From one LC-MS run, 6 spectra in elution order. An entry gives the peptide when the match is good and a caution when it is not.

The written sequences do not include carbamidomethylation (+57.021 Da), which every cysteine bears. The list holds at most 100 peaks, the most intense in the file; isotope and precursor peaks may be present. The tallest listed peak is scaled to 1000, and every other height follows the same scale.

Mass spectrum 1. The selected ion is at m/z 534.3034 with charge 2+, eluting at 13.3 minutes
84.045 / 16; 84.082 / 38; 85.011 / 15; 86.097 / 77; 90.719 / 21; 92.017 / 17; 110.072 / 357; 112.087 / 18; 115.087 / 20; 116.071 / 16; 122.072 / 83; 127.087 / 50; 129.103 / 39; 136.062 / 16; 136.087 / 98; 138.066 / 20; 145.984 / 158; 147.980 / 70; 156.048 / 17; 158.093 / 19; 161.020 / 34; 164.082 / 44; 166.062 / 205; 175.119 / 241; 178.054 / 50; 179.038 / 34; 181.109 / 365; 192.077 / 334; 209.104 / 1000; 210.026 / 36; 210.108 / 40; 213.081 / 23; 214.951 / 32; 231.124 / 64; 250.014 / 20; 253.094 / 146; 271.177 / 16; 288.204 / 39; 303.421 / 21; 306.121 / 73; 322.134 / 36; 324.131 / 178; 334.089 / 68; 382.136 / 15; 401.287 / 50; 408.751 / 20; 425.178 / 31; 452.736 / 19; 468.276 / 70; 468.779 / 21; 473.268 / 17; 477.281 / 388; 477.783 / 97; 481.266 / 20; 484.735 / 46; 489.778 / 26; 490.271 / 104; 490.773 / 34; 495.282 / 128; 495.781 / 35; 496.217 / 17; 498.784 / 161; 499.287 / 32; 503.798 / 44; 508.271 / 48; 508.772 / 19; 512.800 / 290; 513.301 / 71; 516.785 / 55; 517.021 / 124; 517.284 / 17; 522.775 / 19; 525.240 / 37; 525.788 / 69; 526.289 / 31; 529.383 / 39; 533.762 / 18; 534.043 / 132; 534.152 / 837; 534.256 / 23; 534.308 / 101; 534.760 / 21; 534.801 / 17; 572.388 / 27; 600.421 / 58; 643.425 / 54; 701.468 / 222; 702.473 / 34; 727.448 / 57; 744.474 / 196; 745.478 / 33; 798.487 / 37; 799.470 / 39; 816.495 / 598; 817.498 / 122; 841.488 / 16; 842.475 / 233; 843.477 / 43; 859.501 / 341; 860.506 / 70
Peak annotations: 175.119 y1, 288.204 y2, 401.287 y3, 572.388 y4, 643.425 y5, 744.474 y6, 859.501 y7, 498.784 y8^2+, 209.104 b2, 324.131 b3, 425.178 b4, 496.217 b5, 158.093 y1-17, 271.177 y2-17, 727.448 y6-17, 841.488 y7-18, 842.475 y7-17, 489.778 y8-18^2+, 490.271 y8-17^2+, 306.121 b3-18, 181.109 a2, 525.788 p-17^2+, 253.094 HD internal, 86.097 imm L/I, 110.072 imm H, 112.087 imm R-17, 210.108 b2 isotope, 490.773 y8-17^2+ isotope, 499.287 y8^2+ isotope, 526.289 p-17^2+ isotope, 745.478 y6 isotope, 843.477 y7-17 isotope, 860.506 y7 isotope
Candidate: AHDTAK(+43.01)LIR (confidence 90%)
Elemental formula: C45H78N16O14
Explained intensity: 43%
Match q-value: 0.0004
Order taken from the database: none

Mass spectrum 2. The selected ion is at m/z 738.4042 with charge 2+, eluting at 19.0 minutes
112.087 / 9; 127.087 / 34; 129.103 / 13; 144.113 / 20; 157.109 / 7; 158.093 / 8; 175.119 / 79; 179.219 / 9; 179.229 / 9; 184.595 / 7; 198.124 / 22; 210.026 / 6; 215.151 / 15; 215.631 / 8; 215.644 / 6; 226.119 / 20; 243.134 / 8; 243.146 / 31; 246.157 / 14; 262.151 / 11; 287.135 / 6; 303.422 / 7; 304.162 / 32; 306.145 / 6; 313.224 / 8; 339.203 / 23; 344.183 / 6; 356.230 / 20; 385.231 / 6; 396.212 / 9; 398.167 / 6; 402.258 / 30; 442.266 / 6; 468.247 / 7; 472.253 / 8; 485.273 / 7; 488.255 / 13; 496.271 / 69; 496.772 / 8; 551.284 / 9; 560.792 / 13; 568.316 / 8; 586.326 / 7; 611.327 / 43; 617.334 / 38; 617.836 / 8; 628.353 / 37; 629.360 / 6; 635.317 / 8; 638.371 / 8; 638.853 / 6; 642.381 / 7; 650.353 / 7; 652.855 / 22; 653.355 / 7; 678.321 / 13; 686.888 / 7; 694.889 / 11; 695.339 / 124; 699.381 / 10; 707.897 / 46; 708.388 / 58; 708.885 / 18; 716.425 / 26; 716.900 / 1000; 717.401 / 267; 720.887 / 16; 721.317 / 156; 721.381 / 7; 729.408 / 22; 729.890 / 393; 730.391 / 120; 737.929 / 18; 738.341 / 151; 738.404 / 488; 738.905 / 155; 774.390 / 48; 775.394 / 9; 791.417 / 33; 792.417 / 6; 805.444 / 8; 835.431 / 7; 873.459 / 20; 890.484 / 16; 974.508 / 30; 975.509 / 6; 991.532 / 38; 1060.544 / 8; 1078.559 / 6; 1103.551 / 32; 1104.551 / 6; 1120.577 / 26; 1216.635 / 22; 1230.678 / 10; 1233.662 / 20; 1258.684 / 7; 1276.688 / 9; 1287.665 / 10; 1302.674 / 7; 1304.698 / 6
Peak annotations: 175.119 y1, 246.157 y2, 402.258 y3, 628.353 y5, 791.417 y6, 396.212 y6^2+, 890.484 y7, 991.532 y8, 496.271 y8^2+, 1120.577 y9, 560.792 y9^2+, 1233.662 y10, 617.334 y10^2+, 1304.698 y11, 652.855 y11^2+, 243.146 b2, 356.230 b3, 485.273 b4, 586.326 b5, 157.109 y1-18, 158.093 y1-17, 385.231 y3-17, 611.327 y5-17, 774.390 y6-17, 873.459 y7-17, 974.508 y8-17, 1103.551 y9-17, 1216.635 y10-17, 1287.665 y11-17, 226.119 b2-17, 339.203 b3-17, 468.247 b4-17, 568.316 b5-18, 144.113 a1, 215.151 a2, 729.890 p-17^2+, 738.404 p^2+, 243.134 IE internal, 344.183 IET internal, 112.087 imm R-17, 496.772 y8^2+ isotope, 617.836 y10^2+ isotope, 629.360 y5 isotope, 653.355 y11^2+ isotope, 730.391 p-17^2+ isotope, 738.905 p^2+ isotope, 775.394 y6-17 isotope, 792.417 y6 isotope, 975.509 y8-17 isotope, 1104.551 y9-17 isotope
Candidate: (+43.01)-KAIETVYPERAR (confidence 80%); else K(+43.01)AIETVYPERAR (confidence 10%)
Localization is not certain.

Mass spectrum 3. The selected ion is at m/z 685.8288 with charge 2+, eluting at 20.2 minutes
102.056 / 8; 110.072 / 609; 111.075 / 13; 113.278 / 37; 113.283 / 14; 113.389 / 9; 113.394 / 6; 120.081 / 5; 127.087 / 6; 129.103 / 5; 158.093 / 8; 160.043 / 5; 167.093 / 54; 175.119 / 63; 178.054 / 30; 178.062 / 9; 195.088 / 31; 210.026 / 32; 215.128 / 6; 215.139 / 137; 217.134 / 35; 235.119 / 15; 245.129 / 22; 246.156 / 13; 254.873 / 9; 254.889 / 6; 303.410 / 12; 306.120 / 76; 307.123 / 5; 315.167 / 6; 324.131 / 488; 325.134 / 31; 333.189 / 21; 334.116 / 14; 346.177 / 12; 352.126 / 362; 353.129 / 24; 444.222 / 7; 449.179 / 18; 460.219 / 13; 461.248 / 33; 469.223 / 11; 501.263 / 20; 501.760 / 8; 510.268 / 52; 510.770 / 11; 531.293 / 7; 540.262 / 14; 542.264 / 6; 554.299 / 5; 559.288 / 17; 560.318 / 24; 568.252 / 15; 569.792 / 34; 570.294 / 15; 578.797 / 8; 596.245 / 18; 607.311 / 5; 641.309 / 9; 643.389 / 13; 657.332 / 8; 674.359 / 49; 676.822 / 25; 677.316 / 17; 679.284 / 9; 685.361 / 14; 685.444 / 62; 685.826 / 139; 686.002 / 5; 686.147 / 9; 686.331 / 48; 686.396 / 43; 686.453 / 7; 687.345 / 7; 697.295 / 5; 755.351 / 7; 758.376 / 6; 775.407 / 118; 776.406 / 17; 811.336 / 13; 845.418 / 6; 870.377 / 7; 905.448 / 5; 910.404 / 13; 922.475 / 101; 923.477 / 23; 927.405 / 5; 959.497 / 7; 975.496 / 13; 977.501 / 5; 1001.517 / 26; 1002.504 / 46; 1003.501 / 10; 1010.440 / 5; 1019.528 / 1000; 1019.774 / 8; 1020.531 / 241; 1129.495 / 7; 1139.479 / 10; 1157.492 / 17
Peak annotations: 175.119 y1, 246.156 y2, 333.189 y3, 461.248 y4, 560.318 y5, 674.359 y6, 775.407 y7, 922.475 y8, 1019.528 y9, 510.268 y9^2+, 578.797 y10^2+, 607.311 y11^2+, 352.126 b3, 449.179 b4, 596.245 b5, 697.295 b6, 811.336 b7, 910.404 b8, 158.093 y1-17, 444.222 y4-17, 657.332 y6-17, 758.376 y7-17, 905.448 y8-17, 1001.517 y9-18, 1002.504 y9-17, 501.263 y9-18^2+, 569.792 y10-18^2+, 334.116 b3-18, 679.284 b6-18, 324.131 a3, 568.252 a5, 676.822 p-18^2+, 685.826 p^2+, 167.093 GH-28 internal, 195.088 GH internal, 217.134 PF-28 internal, 235.119 HP internal, 245.129 PF internal, 315.167 TNV internal, 346.177 PFT internal, 460.219 PFTN internal, 559.288 PFTNV internal, 687.345 PFTNVQ internal, 102.056 imm E, 110.072 imm H, 120.081 imm F, 111.075 imm H isotope, 325.134 a3 isotope, 353.129 b3 isotope, 501.760 y9-18^2+ isotope, 510.770 y9^2+ isotope, 570.294 y10-18^2+ isotope, 686.331 p^2+ isotope, 776.406 y7 isotope, 923.477 y8 isotope, 1003.501 y9-17 isotope, 1020.531 y9 isotope
Candidate: (+27.99)-EGHPFTNVQSAR (confidence 85%); else other (confidence 15%)
Elemental formula: C58H87N19O20
Explained intensity: 85%
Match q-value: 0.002
Order taken from the database: none

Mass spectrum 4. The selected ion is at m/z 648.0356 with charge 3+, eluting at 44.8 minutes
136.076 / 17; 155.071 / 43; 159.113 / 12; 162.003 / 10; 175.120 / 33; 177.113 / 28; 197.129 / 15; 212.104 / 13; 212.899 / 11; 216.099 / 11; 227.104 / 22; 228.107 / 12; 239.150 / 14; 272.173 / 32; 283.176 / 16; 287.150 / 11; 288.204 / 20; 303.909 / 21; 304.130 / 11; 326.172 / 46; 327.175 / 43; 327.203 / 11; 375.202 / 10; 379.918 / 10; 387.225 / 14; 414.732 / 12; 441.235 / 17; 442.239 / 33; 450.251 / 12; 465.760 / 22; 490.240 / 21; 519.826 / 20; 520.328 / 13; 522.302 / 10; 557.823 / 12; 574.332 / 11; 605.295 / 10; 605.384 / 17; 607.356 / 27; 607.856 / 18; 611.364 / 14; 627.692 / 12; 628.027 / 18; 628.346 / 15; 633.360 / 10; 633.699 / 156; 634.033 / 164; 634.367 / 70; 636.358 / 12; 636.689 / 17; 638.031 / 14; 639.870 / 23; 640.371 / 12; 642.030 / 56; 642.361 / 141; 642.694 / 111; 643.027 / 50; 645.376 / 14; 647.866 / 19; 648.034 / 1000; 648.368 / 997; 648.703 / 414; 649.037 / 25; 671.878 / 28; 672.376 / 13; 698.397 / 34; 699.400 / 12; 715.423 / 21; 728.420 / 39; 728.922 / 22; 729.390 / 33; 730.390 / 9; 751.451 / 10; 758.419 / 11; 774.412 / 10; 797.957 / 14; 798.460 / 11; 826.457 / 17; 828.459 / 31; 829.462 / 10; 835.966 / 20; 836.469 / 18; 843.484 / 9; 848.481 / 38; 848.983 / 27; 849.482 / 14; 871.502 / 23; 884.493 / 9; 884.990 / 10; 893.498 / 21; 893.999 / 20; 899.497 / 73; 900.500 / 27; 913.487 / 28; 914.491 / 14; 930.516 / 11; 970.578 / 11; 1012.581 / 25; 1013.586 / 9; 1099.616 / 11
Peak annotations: 175.120 y1, 272.173 y2, 715.423 y6, 843.484 y7, 930.516 y8, 465.760 y8^2+, 522.302 y9^2+, 557.823 y10^2+, 607.356 y11^2+, 671.878 y12^2+, 728.420 y13^2+, 729.390 b6, 828.459 b7, 414.732 b7^2+, 899.497 b8, 450.251 b8^2+, 1012.581 b9, 1099.616 b10, 835.966 b15^2+, 884.493 b16^2+, 611.364 y5-17, 698.397 y6-17, 826.457 y7-17, 913.487 y8-17, 797.957 y14-17^2+, 848.481 y15-17^2+, 212.104 b2-18, 871.502 a8, 642.030 p-18^3+, 642.361 p-17^3+, 648.034 p^3+, 216.099 SQ internal, 607.856 y11^2+ isotope, 642.694 p-17^3+ isotope, 643.027 p-17^3+ 2nd isotope, 648.368 p^3+ isotope, 648.703 p^3+ 2nd isotope, 649.037 p^3+ 3rd isotope, 672.376 y12^2+ isotope, 699.400 y6-17 isotope, 728.922 y13^2+ isotope, 730.390 b6 isotope, 798.460 y14-17^2+ isotope, 829.462 b7 isotope, 836.469 b15^2+ isotope, 848.983 y15-17^2+ isotope, 849.482 y15-17^2+ 2nd isotope, 884.990 b16^2+ isotope, 900.500 b8 isotope, 914.491 y8-17 isotope, 1013.586 b9 isotope
Candidate: (+43.01)-SVTRLEVALSQSSLRPR (confidence 85%); else other (confidence 15%)
Elemental formula: C81H144N28O27
Explained intensity: 76%
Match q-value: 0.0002
Order taken from the database: S1-R4, S12-R15

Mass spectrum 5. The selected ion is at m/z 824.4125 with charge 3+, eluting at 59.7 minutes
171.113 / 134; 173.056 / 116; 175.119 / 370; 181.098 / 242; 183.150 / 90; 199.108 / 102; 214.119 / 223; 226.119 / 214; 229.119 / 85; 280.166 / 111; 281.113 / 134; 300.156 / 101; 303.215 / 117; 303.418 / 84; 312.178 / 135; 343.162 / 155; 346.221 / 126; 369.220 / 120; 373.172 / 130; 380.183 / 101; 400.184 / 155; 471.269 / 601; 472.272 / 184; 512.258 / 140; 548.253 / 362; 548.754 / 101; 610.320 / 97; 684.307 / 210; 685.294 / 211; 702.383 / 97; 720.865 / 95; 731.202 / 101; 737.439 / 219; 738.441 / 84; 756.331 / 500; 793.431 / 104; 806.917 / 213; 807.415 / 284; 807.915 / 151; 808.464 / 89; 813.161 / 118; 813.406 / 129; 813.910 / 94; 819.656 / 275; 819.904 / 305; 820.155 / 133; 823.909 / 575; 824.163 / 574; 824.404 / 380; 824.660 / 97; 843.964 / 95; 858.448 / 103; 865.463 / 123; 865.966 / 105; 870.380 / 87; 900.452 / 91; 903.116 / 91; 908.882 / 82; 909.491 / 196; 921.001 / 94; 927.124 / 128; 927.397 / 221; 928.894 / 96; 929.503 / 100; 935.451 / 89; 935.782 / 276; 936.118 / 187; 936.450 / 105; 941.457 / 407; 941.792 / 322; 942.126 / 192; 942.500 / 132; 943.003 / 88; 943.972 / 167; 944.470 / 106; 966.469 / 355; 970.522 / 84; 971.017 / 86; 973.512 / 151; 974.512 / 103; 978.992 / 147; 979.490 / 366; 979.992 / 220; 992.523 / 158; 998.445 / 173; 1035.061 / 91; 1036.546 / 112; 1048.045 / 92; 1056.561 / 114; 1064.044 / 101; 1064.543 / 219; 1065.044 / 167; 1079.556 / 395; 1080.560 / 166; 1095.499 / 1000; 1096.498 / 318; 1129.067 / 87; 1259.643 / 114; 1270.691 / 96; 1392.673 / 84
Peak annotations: 175.119 y1, 312.178 y2, 512.258 y4, 684.307 y6, 870.380 y7, 998.445 y9, 1095.499 y10, 548.253 y10^2+, 1392.673 y13, 858.448 y16^2+, 685.294 b5, 756.331 b6, 966.469 b8, 1079.556 b9, 1259.643 b11-18, 824.404 p^3+, 226.119 PAG internal, 548.754 y10^2+ isotope, 1080.560 b9 isotope, 1096.498 y10 isotope
Candidate: (+43.01)-FIDEHAPLLPTVPAGWGDAEHR (confidence 60%); else other (confidence 40%)

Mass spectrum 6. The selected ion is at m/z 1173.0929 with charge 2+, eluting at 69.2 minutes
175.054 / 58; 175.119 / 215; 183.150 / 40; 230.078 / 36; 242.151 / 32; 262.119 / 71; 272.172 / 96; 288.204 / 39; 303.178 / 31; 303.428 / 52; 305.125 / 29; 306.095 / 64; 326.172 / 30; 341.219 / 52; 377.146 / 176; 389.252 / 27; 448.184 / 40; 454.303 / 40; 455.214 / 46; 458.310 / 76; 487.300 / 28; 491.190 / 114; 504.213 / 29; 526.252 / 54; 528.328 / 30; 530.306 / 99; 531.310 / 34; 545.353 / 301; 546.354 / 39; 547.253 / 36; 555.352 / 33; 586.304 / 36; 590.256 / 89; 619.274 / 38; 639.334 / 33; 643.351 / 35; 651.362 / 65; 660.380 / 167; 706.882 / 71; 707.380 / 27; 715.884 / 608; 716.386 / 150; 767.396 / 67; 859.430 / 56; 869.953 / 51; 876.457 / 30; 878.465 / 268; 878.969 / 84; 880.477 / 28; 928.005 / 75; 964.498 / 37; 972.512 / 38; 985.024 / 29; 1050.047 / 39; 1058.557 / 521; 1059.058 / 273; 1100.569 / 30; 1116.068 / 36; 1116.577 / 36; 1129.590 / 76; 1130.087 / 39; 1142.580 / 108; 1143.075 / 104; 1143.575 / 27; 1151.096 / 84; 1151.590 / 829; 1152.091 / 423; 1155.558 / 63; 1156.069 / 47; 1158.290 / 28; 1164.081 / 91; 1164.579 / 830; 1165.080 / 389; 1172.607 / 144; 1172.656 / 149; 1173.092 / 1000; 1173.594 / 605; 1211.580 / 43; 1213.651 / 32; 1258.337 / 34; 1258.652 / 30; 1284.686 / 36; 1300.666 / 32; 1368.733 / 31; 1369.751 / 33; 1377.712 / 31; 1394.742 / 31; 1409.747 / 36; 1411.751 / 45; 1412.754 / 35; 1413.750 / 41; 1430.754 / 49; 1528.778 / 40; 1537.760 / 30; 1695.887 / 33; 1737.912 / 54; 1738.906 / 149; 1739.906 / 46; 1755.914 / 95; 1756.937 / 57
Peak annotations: 175.119 y1, 288.204 y2, 545.353 y4, 660.380 y5, 876.457 y7, 651.362 y11^2+, 1430.754 y12, 715.884 y12^2+, 1755.914 y15, 878.465 y15^2+, 928.005 y16^2+, 985.024 y17^2+, 1058.557 y18^2+, 1116.068 y19^2+, 230.078 b2, 377.146 b3, 491.190 b4, 590.256 b5, 528.328 y4-17, 643.351 y5-17, 859.430 y7-17, 972.512 y8-17, 1100.569 y9-17, 1213.651 y10-17, 1284.686 y11-17, 706.882 y12-18^2+, 1737.912 y15-18, 1738.906 y15-17, 869.953 y15-17^2+, 1050.047 y18-17^2+, 1164.081 p-18^2+, 1164.579 p-17^2+, 1173.092 p^2+, 242.151 LQ internal, 262.119 FN internal, 326.172 PLD internal, 455.214 PLDE internal, 526.252 PLDEA internal, 639.334 PLDEAL internal, 546.354 y4 isotope, 707.380 y12-18^2+ isotope, 716.386 y12^2+ isotope, 878.969 y15^2+ isotope, 1059.058 y18^2+ isotope, 1116.577 y19^2+ isotope, 1165.080 p-17^2+ isotope, 1173.594 p^2+ isotope, 1739.906 y15-17 isotope
Candidate: (+43.01)-ADFNVPLDEALQITDDTRIR (confidence 90%)
Elemental formula: C100H161N29O36
Explained intensity: 66%
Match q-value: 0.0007
Order taken from the database: P6-D8, A10-I13, T14-D15, T17-R18

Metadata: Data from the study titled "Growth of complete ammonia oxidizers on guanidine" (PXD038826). Source organism: Candidatus Nitrospira inopinata. Enzyme: trypsin. The instrument was Q Exactive HF, and the fragmentation method was HCD.